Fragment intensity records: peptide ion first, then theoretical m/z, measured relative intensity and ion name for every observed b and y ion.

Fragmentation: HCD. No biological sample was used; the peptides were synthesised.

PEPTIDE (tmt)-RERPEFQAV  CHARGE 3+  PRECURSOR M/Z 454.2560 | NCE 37
peak_mz:118.086, height:47, assignment:y1; peak_mz:189.123, height:19, assignment:y2; peak_mz:193.639, height:2, assignment:b1++
peak_mz:258.161, height:3, assignment:b2++; peak_mz:336.211, height:10, assignment:b3++; peak_mz:384.738, height:3, assignment:b4++
peak_mz:386.271, height:4, assignment:b1; peak_mz:449.259, height:72, assignment:b5++; peak_mz:522.793, height:69, assignment:b6++
peak_mz:586.822, height:100, assignment:b7++; peak_mz:622.341, height:9, assignment:b8++; peak_mz:671.415, height:2, assignment:b3
peak_mz:1044.579, height:1, assignment:b6

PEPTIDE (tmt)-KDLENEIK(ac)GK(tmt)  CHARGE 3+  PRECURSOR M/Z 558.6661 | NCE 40
peak_mz:302.205, height:14, assignment:y3++; peak_mz:358.213, height:1, assignment:b4++; peak_mz:358.747, height:2, assignment:y4++
peak_mz:376.276, height:26, assignment:y1; peak_mz:415.234, height:2, assignment:b5++; peak_mz:433.297, height:100, assignment:y2
peak_mz:473.292, height:44, assignment:b2; peak_mz:479.756, height:7, assignment:b6++; peak_mz:586.376, height:18, assignment:b3
peak_mz:603.403, height:50, assignment:y3; peak_mz:715.419, height:19, assignment:b4; peak_mz:716.487, height:8, assignment:y4
peak_mz:829.462, height:7, assignment:b5; peak_mz:845.529, height:1, assignment:y5; peak_mz:958.504, height:11, assignment:b6
peak_mz:1071.588, height:3, assignment:b7; peak_mz:1088.615, height:5, assignment:y7

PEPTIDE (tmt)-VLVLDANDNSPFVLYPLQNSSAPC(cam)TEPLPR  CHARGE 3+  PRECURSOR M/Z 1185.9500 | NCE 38
peak_mz:175.119, height:9, assignment:y1; peak_mz:272.172, height:32, assignment:y2; peak_mz:329.239, height:24, assignment:b1
peak_mz:385.256, height:3, assignment:y3; peak_mz:442.323, height:36, assignment:b2; peak_mz:482.309, height:77, assignment:y4
peak_mz:485.245, height:4, assignment:y8++; peak_mz:541.391, height:69, assignment:b3; peak_mz:611.351, height:9, assignment:y5
peak_mz:654.475, height:48, assignment:b4; peak_mz:712.399, height:7, assignment:y6; peak_mz:769.502, height:76, assignment:b5
peak_mz:833.914, height:3, assignment:y15++; peak_mz:840.539, height:38, assignment:b6; peak_mz:872.429, height:5, assignment:y7
peak_mz:954.582, height:24, assignment:b7; peak_mz:969.482, height:100, assignment:y8; peak_mz:1040.519, height:22, assignment:y9
peak_mz:1069.609, height:37, assignment:b8; peak_mz:1127.551, height:19, assignment:y10; peak_mz:1183.652, height:29, assignment:b9
peak_mz:1214.583, height:16, assignment:y11; peak_mz:1270.684, height:53, assignment:b10; peak_mz:1328.626, height:18, assignment:y12
peak_mz:1456.685, height:9, assignment:y13; peak_mz:1514.805, height:7, assignment:b12; peak_mz:1569.769, height:3, assignment:y14
peak_mz:1613.874, height:4, assignment:b13; peak_mz:1666.822, height:39, assignment:y15; peak_mz:1726.958, height:3, assignment:b14
peak_mz:1829.885, height:4, assignment:y16

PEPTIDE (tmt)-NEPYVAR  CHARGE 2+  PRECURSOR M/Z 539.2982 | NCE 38
peak_mz:175.119, height:100, assignment:y1; peak_mz:246.156, height:6, assignment:y2; peak_mz:303.174, height:3, assignment:y5++
peak_mz:344.213, height:22, assignment:b1; peak_mz:345.224, height:3, assignment:y3; peak_mz:473.256, height:57, assignment:b2
peak_mz:508.288, height:3, assignment:y4; peak_mz:570.308, height:14, assignment:b3; peak_mz:605.341, height:61, assignment:y5
peak_mz:733.372, height:52, assignment:b4; peak_mz:734.383, height:22, assignment:y6; peak_mz:832.440, height:30, assignment:b5
peak_mz:903.477, height:18, assignment:b6

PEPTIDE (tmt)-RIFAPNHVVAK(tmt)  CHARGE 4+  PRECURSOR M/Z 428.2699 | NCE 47
peak_mz:193.639, height:28, assignment:b1++; peak_mz:250.181, height:8, assignment:b2++; peak_mz:323.228, height:5, assignment:y4++
peak_mz:323.716, height:23, assignment:b3++; peak_mz:355.877, height:1, assignment:b7+++; peak_mz:359.234, height:40, assignment:b4++
peak_mz:376.276, height:57, assignment:y1; peak_mz:386.271, height:28, assignment:b1; peak_mz:407.760, height:68, assignment:b5++
peak_mz:442.269, height:21, assignment:y10+++; peak_mz:447.313, height:91, assignment:y2; peak_mz:464.782, height:100, assignment:b6++
peak_mz:499.355, height:4, assignment:b2; peak_mz:533.311, height:2, assignment:b7++; peak_mz:546.381, height:56, assignment:y3
peak_mz:645.450, height:6, assignment:y4; peak_mz:646.424, height:14, assignment:b3; peak_mz:717.461, height:23, assignment:b4
peak_mz:814.514, height:2, assignment:b5; peak_mz:928.557, height:24, assignment:b6

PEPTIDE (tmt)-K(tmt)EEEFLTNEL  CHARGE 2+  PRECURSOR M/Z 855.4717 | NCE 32
peak_mz:261.145, height:3, assignment:y2; peak_mz:375.187, height:4, assignment:y3; peak_mz:476.235, height:4, assignment:y4
peak_mz:561.316, height:61, assignment:b5++; peak_mz:587.428, height:5, assignment:b1; peak_mz:617.858, height:90, assignment:b6++
peak_mz:668.382, height:63, assignment:b7++; peak_mz:725.403, height:73, assignment:b8++; peak_mz:789.924, height:100, assignment:b9++
peak_mz:845.513, height:5, assignment:b3; peak_mz:974.556, height:15, assignment:b4; peak_mz:1121.624, height:17, assignment:b5
peak_mz:1234.708, height:15, assignment:b6; peak_mz:1335.756, height:9, assignment:b7; peak_mz:1449.799, height:3, assignment:b8
peak_mz:1578.842, height:2, assignment:b9

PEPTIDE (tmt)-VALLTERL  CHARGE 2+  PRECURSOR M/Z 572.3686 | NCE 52
peak_mz:132.102, height:5, assignment:y1; peak_mz:288.203, height:16, assignment:y2; peak_mz:329.239, height:57, assignment:b1
peak_mz:400.276, height:100, assignment:b2; peak_mz:417.246, height:4, assignment:y3; peak_mz:513.360, height:70, assignment:b3
peak_mz:518.293, height:7, assignment:y4; peak_mz:626.444, height:15, assignment:b4; peak_mz:631.377, height:4, assignment:y5
peak_mz:727.492, height:2, assignment:b5; peak_mz:744.461, height:1, assignment:y6; peak_mz:815.499, height:2, assignment:y7

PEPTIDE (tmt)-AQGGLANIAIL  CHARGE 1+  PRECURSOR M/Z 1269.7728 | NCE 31
peak_mz:301.207, height:8, assignment:b1; peak_mz:429.266, height:15, assignment:b2; peak_mz:486.287, height:9, assignment:b3
peak_mz:543.309, height:18, assignment:b4; peak_mz:656.393, height:36, assignment:b5; peak_mz:727.430, height:40, assignment:b6
peak_mz:841.473, height:100, assignment:b7; peak_mz:954.557, height:76, assignment:b8; peak_mz:1025.594, height:90, assignment:b9
peak_mz:1138.678, height:48, assignment:b10